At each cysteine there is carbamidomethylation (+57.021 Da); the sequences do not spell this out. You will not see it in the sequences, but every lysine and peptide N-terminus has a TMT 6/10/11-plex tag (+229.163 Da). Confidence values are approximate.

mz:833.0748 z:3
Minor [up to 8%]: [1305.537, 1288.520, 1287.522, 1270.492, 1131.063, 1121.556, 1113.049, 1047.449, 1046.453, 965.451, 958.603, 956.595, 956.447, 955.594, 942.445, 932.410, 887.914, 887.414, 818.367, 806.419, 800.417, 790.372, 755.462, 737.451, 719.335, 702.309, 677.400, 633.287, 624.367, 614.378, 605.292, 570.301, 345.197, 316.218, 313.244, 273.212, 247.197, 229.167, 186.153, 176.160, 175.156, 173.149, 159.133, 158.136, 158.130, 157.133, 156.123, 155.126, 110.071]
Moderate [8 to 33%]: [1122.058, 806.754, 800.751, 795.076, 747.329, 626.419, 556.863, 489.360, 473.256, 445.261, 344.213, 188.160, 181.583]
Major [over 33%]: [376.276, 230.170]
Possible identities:
  NECNANNGS(+79.97)DKEHLK (high, 99%)
Modifications: phosphorylation on S9 | Calculated monoisotopic mass: 2496.2037 Da | Share of listed intensity explained: 62% | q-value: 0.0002 | Residues whose order the peaks leave open: G8-S9
Peak labels:
376.28	y1
489.36	y2
626.42	y3
755.46	y4
556.86	y5²⁺
614.38	y6²⁺
344.21	b1
473.26	b2
633.29	b3
747.33	b4
818.37	b5
932.41	b6
1046.45	b7
737.45	y4-H2O
677.40	y8-H3PO4²⁺
1287.52	b10-H3PO4
887.41	b12-H3PO4²⁺
316.22	a1
445.26	a2
605.29	a3
719.34	a4
790.37	a5
800.42	parent-H3PO4³⁺
624.37	internal KEH
110.07	imm H
230.17	intact tag
887.91	b12-H3PO4²⁺ M+1
1288.52	b10-H3PO4 M+1

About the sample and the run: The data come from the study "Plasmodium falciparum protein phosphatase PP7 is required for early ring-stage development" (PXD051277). The biological source of the sample is Plasmodium falciparum 3D7. Sample conditions: strain: 3D7 DiCre PP7-HA:loxP; material: schizonts (saponin-lysed parasite pellet); medium: RPMI 1640 with Albumax II in human erythrocytes; extract: SMOAC phosphopeptide enrichment, basic reversed-phase fractionation; tmt channels: vehicle (DMSO) vs rapamycin-induced PP7 disruption, 5 each; fraction: fraction 4. Enzyme: trypsin. The fragmentation method was HCD, and the measurements were made on Orbitrap Eclipse.